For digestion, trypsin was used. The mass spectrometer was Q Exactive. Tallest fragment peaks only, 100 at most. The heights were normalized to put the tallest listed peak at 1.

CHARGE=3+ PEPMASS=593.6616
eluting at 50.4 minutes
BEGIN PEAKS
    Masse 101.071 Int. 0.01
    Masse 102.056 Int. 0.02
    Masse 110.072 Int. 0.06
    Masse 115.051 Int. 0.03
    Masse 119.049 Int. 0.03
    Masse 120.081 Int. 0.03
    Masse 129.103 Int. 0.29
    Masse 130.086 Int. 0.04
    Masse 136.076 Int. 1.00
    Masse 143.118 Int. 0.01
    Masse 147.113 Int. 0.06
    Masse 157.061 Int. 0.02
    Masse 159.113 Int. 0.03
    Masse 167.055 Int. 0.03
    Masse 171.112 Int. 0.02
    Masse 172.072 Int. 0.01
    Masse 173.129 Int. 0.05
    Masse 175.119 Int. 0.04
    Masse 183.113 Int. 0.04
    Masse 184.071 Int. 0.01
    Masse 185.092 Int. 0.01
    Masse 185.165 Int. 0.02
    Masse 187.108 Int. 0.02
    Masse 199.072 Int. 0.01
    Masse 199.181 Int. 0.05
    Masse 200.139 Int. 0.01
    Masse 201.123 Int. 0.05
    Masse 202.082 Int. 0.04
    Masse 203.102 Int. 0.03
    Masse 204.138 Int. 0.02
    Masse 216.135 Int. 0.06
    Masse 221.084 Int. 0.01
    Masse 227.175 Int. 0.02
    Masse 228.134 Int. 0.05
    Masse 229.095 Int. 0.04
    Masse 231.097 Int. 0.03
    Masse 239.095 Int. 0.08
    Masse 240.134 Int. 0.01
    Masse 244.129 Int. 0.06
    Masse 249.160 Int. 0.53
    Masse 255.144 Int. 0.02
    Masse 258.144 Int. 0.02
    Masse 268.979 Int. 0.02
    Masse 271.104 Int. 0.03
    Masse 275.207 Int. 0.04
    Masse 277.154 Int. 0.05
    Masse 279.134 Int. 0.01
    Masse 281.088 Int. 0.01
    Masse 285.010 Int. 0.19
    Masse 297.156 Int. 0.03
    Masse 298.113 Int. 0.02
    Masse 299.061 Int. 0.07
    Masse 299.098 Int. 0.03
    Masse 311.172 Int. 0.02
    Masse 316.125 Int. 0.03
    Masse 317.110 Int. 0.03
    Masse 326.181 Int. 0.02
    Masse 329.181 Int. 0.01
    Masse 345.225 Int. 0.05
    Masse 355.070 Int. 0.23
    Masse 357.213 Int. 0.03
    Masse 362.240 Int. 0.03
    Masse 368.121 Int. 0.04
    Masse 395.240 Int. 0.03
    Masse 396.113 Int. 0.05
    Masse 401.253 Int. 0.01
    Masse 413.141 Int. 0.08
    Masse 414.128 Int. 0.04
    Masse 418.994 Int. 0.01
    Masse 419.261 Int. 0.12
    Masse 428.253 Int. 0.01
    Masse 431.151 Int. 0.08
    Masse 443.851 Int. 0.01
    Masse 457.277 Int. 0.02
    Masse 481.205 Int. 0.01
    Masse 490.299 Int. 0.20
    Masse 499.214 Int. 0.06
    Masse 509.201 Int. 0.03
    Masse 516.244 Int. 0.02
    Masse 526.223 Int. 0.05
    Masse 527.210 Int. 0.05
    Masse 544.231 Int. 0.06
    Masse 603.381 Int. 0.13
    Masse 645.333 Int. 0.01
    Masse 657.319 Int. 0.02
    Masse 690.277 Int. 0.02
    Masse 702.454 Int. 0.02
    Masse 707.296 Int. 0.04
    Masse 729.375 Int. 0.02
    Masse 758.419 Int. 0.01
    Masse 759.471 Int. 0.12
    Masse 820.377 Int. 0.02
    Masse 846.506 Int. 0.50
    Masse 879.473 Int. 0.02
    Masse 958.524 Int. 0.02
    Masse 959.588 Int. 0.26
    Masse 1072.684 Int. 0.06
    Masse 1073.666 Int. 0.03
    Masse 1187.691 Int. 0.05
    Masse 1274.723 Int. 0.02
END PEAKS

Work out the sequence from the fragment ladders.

Precursor neutral mass is 1777.963 Da (m/z 593.6616, charge state 3+).

y ladder, starting at 19.018 for water plus a proton, read from the C-terminus:
y1 147.113: +128.095 = K
y2 275.207: +128.094 = K
y3 362.240: +87.033 = S
y4 419.261: +57.021 = G
y5 490.299: +71.038 = A
y6 603.381: +113.082 = L/I
y7 702.454: +99.073 = V
y8 759.471: +57.017 = G
y9 846.506: +87.035 = S
y10 959.588: +113.082 = L/I
y12 1187.691: +228.103 = possibly D + L/I, or E + V, or M + P, or N + N (order not shown)
y13 1274.723: +87.032 = S
Interval from the last y ion to the full peptide (MH+): 504.25 = an unread stretch

b series, N-terminal residue first, counted from a proton (1.007):
b2 277.154: +276.147 = possibly L/I + Y (order not shown)
b? 707.296: +430.142 = an unread stretch
b? 820.377: +113.081 = L/I

The complement of y 1274.723 lies 228.10 from b 277.154: possibly D + L/I, or E + V, or M + P, or N + N (order not shown)
The complement of y 1187.691 lies 115.01 from b 707.296: D

That gives [276.147][228.10]SDLLSGVLAGSKK; these steps do not settle the rest. Leu and Ile weigh the same, so both are written L.

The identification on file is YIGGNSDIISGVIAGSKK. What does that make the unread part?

276.147 Da is YI, whose residues add up to 276.147.
228.10 Da is GGN, whose residues add up to 228.086.
Peptide mass: 1777.957 Da (calculated).

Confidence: 99%
Fragment annotation: {"147.113": "y1", "275.207": "y2", "362.240": "y3", "419.261": "y4", "490.299": "y5", "603.381": "y6", "702.454": "y7", "759.471": "y8", "846.506": "y9", "959.588": "y10", "1187.691": "y12", "1274.723": "y13", "277.154": "b2", "707.296": "b7", "820.377": "b8", "129.103": "y1-H2O", "130.086": "y1-NH3", "401.253": "y4-H2O", "690.277": "b7-NH3", "249.160": "a2", "115.051": "GG internal", "143.118": "IG-CO internal", "171.112": "IG internal", "172.072": "GN internal", "173.129": "IS-CO internal", "183.113": "IS-H2O internal", "184.071": "NS-H2O internal", "199.181": "II-CO internal", "201.123": "IS internal", "202.082": "NS internal", "216.135": "SK internal", "227.175": "II internal", "228.134": "IGG internal", "229.095": "GGN internal", "240.134": "ISG-H2O internal", "244.129": "SGV internal", "258.144": "ISG internal", "299.098": "NSD-H2O internal", "316.125": "GGNS internal", "317.110": "NSD internal", "329.181": "IAGS internal", "357.213": "ISGV internal", "136.076": "imm. Y"}